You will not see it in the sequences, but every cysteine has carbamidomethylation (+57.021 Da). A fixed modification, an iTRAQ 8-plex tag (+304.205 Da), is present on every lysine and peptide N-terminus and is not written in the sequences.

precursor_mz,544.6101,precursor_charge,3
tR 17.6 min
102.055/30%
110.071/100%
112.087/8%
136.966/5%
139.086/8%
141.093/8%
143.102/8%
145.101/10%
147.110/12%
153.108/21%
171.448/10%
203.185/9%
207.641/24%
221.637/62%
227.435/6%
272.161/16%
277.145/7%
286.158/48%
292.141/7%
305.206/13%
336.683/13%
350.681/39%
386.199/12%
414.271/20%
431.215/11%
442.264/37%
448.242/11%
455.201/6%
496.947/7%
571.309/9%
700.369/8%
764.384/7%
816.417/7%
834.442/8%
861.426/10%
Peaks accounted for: no assignments
Candidate peptides: unknown
Measured neutral mass: 1630.808 Da

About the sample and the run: organism=Capra hircus. Sample details: strain: Anhui white goat; material: ovary; itraq mix: prepubertal and pubertal ovaries. The digest was prepared with trypsin. For these measurements the instrument was Q Exactive HF.